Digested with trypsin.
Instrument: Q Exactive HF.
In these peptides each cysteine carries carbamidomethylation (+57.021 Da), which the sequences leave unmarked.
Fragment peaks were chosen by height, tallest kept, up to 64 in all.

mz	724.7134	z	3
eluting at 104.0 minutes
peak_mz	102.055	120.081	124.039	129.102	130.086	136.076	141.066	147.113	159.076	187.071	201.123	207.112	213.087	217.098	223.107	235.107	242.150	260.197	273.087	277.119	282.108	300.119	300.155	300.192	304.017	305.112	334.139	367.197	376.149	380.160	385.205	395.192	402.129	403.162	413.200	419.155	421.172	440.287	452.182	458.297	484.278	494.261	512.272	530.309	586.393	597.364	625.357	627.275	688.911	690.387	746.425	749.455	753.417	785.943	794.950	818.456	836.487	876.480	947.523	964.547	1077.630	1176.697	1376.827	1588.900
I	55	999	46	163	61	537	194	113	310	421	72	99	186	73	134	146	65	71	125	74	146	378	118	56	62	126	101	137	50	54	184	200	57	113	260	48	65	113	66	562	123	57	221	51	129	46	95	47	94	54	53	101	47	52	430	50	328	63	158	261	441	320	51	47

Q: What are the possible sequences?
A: GEFSYPDSIVLQSYKPTIK
Est. probability: 0.99

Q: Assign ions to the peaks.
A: imm. E = 102.055; imm. F = 120.081; y1-H2O = 129.102; y1-NH3 = 130.086; imm. Y = 136.076; y1 = 147.113; a2 = 159.076; b2 = 187.071; int(SI) = 201.123; int(FS-CO) = 207.112; int(PD) = 213.087; int(FS-H2O) = 217.098; int(FS) = 235.107; int(LQ) = 242.150; y2 = 260.197; int(EF) = 277.119; int(PDS-H2O) = 282.108; int(PDS) = 300.119; int(SIV) = 300.192; b3 = 334.139; int(YPD) = 376.149; b4-H2O = 403.162; int(PDSI) = 413.200; b4 = 421.172; y4-H2O = 440.287; y4 = 458.297; int(PDSIV) = 512.272; y9-H2O^2 = 530.309; y5 = 586.393; int(PDSIVL) = 625.357; y12^2 = 688.911; y13^2 = 746.425; y6 = 749.455; y14-H2O^2 = 785.943; y14^2 = 794.950; y7 = 836.487; y15^2 = 876.480; y8-NH3 = 947.523; y8 = 964.547; y9 = 1077.630; y10 = 1176.697; y14 = 1588.900

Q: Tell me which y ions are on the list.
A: y1, y2, y4, y5, y6, y7, y8, y9, y10, y12, y13, y14 and y15.

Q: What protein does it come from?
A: Acetolactate synthase (ilvI, A0AAI8MKG4), residues 170 to 188; it is shared, with other genes numbering 1.